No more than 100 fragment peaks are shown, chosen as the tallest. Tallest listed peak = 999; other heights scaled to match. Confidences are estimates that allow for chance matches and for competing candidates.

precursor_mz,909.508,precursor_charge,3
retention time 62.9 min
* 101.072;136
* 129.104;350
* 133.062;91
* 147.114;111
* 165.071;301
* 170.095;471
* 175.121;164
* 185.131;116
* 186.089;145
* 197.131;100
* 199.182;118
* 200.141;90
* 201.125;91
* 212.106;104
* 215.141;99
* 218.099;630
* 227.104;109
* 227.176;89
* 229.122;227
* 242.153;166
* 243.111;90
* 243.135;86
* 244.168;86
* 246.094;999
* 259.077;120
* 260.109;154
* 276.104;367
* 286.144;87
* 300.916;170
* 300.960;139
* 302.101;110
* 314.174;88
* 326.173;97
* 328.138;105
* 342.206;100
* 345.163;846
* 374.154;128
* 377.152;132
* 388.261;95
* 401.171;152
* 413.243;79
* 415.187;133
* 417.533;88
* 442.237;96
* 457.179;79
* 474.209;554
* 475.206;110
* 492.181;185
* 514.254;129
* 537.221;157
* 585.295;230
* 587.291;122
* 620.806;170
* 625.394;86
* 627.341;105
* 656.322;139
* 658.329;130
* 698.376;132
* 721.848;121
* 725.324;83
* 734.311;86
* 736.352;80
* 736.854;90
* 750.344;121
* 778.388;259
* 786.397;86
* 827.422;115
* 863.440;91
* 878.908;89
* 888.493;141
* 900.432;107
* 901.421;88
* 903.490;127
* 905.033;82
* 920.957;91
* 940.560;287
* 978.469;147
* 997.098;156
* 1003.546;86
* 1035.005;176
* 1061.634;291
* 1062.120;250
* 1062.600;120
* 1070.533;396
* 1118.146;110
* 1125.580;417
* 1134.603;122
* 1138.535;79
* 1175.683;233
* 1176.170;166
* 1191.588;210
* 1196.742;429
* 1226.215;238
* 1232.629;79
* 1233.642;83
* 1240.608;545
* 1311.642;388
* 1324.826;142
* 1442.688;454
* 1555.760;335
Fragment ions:
m/z 147.114: y1 +K
m/z 388.261: y4 +AGL
m/z 1196.742: y12
m/z 1324.826: y13 +K
m/z 905.033: y18^2+
m/z 940.560: y19^2+ +A
m/z 997.098: y20^2+ +I
m/z 1061.634: y21^2+ +E
m/z 1118.146: y22^2+ +I
m/z 1175.683: y23^2+ +D
m/z 1226.215: y24^2+ +T
m/z 276.104: b2 +M(ox)Q
m/z 377.152: b3 +T
m/z 492.181: b4 +D
m/z 734.311: b6 +IE
m/z 129.104: y1-18
m/z 212.106: b2-64
m/z 259.077: b2-17
m/z 900.432: b8-18
m/z 901.421: b8-17
m/z 903.490: prec-18^3+
m/z 101.072: immonium Q
Potential peptides:
1. M(ox)QTDIEIAQAADVKPITEIAAIAGLK, 90%
Theoretical neutral mass: 2725.4572 Da | Explained intensity: 22% | Bonds covered: 11 of 25 | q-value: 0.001 | Protein match: Formate--tetrahydrofolate ligase (fhs, A0AB35FYW7) | Location: 1-26 | Organism: Leuconostoc gelidum | Measured neutral mass: 2725.502 Da | Order taken from the database: M1-Q2, Q9-V13, P15-I22, A23-L25

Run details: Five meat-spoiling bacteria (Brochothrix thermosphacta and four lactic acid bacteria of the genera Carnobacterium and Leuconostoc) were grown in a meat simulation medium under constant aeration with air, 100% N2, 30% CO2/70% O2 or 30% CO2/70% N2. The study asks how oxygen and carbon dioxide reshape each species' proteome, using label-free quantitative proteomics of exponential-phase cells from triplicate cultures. Sample conditions: material: bacterial cells; medium: meat simulation medium; time: exponential growth phase. Digestion protease: trypsin. Fragmentation: HCD; instrument: Q Exactive HF-X.